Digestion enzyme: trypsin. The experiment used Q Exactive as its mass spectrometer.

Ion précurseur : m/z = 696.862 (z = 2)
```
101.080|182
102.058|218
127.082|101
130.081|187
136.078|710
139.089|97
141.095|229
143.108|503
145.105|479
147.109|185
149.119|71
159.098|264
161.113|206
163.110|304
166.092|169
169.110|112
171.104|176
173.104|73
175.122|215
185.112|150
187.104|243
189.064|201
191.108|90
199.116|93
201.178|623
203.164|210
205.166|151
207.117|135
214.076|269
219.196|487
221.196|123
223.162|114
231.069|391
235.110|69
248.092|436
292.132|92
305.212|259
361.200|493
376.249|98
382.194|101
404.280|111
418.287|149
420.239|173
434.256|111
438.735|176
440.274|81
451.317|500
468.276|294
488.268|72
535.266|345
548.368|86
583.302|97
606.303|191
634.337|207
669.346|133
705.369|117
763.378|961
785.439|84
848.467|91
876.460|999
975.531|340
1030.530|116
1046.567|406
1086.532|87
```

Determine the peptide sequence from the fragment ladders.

The precursor's neutral mass is 1391.709 Da, given m/z 696.862 and charge 2+.

b ladder, read from the N-terminal end, beginning with a proton (1.007):
b1 420.239: +419.232 = D with the terminal +304.21
b2 535.266: +115.027 = D
b3 634.337: +99.071 = V
b4 763.378: +129.041 = E
b5 876.460: +113.082 = L/I
b6 975.531: +99.071 = V
b7 1046.567: +71.036 = A
The whole peptide (MH+ - H2O) lies 328.14 above the last b ion, matching residues not identified by this step

So far the sequence reads (+304.21)-DDVELVA<328.14>, with masses in place of the unread parts. L = Leu or Ile.

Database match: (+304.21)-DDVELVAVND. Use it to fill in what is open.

328.14 Da is VND, whose residues add up to 328.138.
The whole peptide comes to 1391.709 Da, against 1391.709 measured.

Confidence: very strong, 99%
Matched peaks:
ion	m/z
cleaved tag	305.212
b1	420.239
b2	535.266
b3	634.337
b4	763.378
a5	848.467
b5	876.460
b6	975.531
b7	1046.567